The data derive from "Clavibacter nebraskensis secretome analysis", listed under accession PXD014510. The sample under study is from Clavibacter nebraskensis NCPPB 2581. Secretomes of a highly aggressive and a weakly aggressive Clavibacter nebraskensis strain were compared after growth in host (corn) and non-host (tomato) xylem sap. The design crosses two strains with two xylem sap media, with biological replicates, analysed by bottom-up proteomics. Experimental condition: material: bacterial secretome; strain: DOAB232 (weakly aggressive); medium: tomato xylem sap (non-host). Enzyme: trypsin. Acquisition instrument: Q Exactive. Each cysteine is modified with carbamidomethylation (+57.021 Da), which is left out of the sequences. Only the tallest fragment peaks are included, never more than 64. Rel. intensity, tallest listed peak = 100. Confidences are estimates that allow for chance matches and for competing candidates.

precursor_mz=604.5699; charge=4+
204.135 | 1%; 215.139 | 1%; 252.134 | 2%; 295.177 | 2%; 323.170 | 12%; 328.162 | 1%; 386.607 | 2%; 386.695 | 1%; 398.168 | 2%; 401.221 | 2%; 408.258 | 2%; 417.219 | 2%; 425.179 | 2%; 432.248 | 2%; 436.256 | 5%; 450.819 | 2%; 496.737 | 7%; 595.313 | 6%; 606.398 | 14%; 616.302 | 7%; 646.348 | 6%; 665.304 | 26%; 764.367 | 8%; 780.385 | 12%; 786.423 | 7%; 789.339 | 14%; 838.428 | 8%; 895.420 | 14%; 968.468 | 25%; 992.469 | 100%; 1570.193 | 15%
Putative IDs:
1. QLAAYVASLAPGPAIPDGQYLDGK [0.90]
PTMs: none; Molecular formula: C110H171N27O34; Theoretical neutral mass: 2414.2482 Da; Precursor error: +1.0 ppm; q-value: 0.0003; Species: Clavibacter nebraskensis
Peak assignments: y(2) (204.135), internal-PGP (252.134), b(3)-H2O (295.177), internal-APGP (323.170), internal-PDGQ (398.168), y(4) (432.248), internal-PGPAI (436.256), y(9)²⁺ (496.737), y(5) (595.313), b(6) (646.348), y(7) (780.385), b(8)-H2O (786.423), y(8) (895.420), y(9) (992.469)